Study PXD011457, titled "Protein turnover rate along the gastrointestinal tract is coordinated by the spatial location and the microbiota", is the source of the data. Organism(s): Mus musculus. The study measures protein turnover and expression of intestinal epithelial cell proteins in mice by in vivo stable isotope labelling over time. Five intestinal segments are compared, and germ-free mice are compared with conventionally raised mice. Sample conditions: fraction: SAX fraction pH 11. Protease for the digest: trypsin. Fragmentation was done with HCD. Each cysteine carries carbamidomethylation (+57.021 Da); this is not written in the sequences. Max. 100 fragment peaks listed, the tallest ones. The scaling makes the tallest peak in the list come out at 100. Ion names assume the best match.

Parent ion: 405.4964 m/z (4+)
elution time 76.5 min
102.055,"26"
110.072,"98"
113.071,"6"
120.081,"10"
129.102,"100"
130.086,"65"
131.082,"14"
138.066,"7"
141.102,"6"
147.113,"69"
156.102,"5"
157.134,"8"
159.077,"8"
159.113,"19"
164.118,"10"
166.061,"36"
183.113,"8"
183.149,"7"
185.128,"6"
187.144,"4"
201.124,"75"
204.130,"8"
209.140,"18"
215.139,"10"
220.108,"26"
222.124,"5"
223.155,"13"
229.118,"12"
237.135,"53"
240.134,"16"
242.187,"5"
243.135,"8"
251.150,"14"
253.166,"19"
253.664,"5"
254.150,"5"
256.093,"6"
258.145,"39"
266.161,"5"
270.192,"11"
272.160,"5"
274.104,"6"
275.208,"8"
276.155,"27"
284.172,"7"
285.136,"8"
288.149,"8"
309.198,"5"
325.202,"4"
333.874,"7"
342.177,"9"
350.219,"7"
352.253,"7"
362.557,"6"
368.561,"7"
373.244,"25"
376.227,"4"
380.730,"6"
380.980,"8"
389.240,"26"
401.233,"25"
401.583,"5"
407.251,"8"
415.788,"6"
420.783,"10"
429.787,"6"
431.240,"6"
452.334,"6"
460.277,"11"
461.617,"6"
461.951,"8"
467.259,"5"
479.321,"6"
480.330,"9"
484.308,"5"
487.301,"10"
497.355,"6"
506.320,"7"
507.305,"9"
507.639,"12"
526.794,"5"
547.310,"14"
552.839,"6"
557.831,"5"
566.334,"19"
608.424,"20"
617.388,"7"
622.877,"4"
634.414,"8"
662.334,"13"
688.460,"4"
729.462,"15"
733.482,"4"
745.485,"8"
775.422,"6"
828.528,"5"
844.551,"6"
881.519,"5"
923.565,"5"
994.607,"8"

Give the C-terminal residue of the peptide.
Lysine, K.

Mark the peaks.
147.113 y1; 276.155 y2; 389.240 y3; 460.277 y4; 547.310 y5; 662.334 y6; 775.422 y7; 461.617 y12^3; 507.305 y13^3; 380.730 y13^4; 237.135 b2; 350.219 b3; 506.320 b4; 253.664 b4^2; 844.551 b7; 479.321 b8^2; 129.102 y1-H2O; 130.086 y1-NH3; 258.145 y2-H2O; 209.140 a2; 254.150 SAL-H2O internal; 256.093 DSA-H2O internal; 272.160 SAL internal; 274.104 DSA internal; 407.251 HLR internal; 480.330 LRPL internal; 102.055 imm E; 110.072 imm H; 380.980 y13^4 M+1; 461.951 y12^3 M+1; 507.639 y13^3 M+1

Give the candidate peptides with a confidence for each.
VHLRPLKLDSALEK
Match confidence: firm
Also possible: none